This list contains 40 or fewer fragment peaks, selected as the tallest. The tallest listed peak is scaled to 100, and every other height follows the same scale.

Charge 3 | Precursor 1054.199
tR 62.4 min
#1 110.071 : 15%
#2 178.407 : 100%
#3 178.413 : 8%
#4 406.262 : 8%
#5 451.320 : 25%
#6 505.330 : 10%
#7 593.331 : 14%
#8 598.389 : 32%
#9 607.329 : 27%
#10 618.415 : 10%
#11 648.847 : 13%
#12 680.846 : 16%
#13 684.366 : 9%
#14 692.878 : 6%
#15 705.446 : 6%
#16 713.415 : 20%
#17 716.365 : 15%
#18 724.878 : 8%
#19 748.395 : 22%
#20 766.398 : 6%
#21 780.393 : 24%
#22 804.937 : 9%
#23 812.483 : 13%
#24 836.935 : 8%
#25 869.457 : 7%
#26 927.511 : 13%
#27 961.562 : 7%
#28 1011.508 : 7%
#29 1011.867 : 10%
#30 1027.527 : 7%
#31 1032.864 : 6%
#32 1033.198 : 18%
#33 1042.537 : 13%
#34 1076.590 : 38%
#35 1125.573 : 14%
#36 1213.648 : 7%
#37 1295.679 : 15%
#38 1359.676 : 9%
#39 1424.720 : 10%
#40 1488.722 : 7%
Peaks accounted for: 110.07 (immonium H); 406.26 (b1); 451.32 (y1); 505.33 (b2); 598.39 (y2); 607.33 (b9++); 618.42 (b3); 680.85 (b10++); 705.45 (b4); 713.42 (y3); 716.37 (b11++); 780.39 (b12++); 812.48 (y4); 836.94 (b13++); 927.51 (y5); 961.56 (b7); 1032.86 (parent-CH4SO+++); 1033.20 (parent-CH4SO+++ M+1); 1042.54 (y6); 1076.59 (b8); 1125.57 (y7-CH4SO); 1213.65 (b9); 1295.68 (y9-CH4SO); 1359.68 (y9); 1424.72 (y10-CH4SO); 1488.72 (y10)
Peptide call: [TMTpro]-TVLSANADHM[Oxidation]AQIEGLM[Oxidation]DDVDFK[TMTpro]
ID confidence: secure
Competing matches: none close
Chemical formula: C123[13C]14H220N30[15N]4O46S2
Monoisotopic mass: 3159.5713 Da
Explained intensity: 63%
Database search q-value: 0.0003
Stretches of unproven order: A5-A7, G15-M17

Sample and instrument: Species: Homo sapiens. Recorded for this sample: strain: HCT116; material: cell lysate; extract: soluble fraction after 48-58 °C heat gradient; multiplexed treatments: water control, O-acetyl-ADP-ribose, ADP-ribose, nicotinamide, NAD, AMP (1 mM each). Cleavage enzyme: trypsin. MS2 spectra: HCD, acquired on Orbitrap Fusion Lumos.